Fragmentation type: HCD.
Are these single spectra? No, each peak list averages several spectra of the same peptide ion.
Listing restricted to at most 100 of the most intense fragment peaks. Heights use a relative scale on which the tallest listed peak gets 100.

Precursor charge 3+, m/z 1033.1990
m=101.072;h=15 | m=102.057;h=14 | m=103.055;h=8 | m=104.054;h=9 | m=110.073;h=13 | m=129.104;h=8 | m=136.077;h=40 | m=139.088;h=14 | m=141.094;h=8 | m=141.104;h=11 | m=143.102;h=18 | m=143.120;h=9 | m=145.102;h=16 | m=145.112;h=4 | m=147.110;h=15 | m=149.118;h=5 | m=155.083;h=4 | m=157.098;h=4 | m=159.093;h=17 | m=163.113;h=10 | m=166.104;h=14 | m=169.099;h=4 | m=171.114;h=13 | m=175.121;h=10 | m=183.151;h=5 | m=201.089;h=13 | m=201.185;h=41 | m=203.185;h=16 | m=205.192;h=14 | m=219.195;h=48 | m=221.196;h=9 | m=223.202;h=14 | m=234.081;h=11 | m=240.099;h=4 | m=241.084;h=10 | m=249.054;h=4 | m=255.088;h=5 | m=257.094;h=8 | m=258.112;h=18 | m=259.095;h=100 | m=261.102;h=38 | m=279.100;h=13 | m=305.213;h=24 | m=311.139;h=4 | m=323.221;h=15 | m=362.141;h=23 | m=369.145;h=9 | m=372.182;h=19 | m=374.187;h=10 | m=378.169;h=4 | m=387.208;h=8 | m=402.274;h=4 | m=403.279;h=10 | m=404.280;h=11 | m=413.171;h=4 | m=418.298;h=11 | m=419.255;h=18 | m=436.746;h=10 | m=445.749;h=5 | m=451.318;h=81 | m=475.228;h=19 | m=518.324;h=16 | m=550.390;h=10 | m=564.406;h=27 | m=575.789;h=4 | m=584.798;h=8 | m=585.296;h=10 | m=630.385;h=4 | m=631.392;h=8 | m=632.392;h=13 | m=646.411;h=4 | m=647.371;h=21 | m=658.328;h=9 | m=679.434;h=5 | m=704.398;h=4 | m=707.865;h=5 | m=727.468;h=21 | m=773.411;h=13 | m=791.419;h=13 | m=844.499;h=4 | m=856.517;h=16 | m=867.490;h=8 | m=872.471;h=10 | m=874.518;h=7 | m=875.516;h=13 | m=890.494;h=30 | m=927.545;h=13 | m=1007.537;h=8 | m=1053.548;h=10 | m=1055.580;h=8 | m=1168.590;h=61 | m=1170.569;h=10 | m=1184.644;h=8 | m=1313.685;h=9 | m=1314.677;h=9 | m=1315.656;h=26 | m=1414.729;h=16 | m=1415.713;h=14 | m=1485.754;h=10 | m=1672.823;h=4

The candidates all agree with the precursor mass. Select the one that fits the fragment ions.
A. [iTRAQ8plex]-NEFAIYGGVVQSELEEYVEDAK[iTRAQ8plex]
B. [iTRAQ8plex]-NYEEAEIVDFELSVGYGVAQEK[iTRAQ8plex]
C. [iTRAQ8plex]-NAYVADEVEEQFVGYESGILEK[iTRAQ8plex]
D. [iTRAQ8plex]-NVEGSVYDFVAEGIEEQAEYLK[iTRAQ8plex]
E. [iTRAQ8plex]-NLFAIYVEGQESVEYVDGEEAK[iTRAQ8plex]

Candidate D, [iTRAQ8plex]-NVEGSVYDFVAEGIEEQAEYLK[iTRAQ8plex]. Matched fragment ions of the b and y series: 2 for A, 2 for B, 3 for C, 19 for D and 3 for E.

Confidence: almost certain
Ions assigned:
m/z 101.07: Q immonium
m/z 102.06: E immonium
m/z 136.08: Y immonium
m/z 240.10: AEG-H2O internal
m/z 258.11: AEG internal
m/z 305.21: whole tag
m/z 372.18: IEE internal
m/z 378.17: VYD internal
m/z 419.26: b1
m/z 451.32: y1
m/z 518.32: b2
m/z 564.41: y2
m/z 647.37: b3
m/z 704.40: b4
m/z 727.47: y3
m/z 773.41: b5-H2O
m/z 791.42: b5
m/z 856.52: y4
m/z 872.47: b6-H2O
m/z 890.49: b6
m/z 927.55: y5
m/z 1053.55: b7
m/z 1055.58: y6
m/z 1168.59: b8
m/z 1184.64: y7
m/z 1313.69: y8
m/z 1314.68: y8 M+1
m/z 1315.66: b9
m/z 1414.73: b10
m/z 1415.71: b10 M+1
m/z 1485.75: b11